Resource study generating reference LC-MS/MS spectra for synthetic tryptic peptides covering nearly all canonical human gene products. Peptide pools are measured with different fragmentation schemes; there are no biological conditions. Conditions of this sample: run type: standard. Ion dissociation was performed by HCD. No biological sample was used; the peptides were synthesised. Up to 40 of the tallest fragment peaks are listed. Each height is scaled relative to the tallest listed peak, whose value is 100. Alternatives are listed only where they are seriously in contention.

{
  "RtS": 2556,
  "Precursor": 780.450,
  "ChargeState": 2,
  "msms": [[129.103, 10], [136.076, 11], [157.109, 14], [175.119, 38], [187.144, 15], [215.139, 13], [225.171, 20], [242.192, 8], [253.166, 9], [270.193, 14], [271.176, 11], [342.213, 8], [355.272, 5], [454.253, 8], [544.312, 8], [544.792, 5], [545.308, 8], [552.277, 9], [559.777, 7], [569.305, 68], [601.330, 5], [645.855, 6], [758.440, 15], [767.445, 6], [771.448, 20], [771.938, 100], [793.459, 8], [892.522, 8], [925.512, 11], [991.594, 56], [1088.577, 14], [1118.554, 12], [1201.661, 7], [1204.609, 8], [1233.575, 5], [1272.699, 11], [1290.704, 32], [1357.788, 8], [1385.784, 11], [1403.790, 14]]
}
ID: RLPSDVVTGYLALR (prob. 99%)
Modified residues: none
Share of listed intensity explained: 79%
Backbone bonds with an ion: 10 of 13
Measured neutral mass: 1558.885 Da
Fragment matches: imm(Y) 136.076; y1-H2O 157.109; y1 175.119; b2-NH3 253.166; b2 270.193; y2-NH3 271.176; y3-NH3 342.213; b9-H2O²⁺ 454.253; b10²⁺ 544.792; b5-NH3 552.277; b5 569.305; b11²⁺ 601.330; y12²⁺ 645.855; b7 767.445; precursor-H2O²⁺ 771.448; precursor-NH3²⁺ 771.938; y7 793.459; y8 892.522; b9 925.512; y9 991.594; b10 1088.577; b11 1201.661; b12 1272.699; y12 1290.704; a13 1357.788; b13 1385.784; y13 1403.790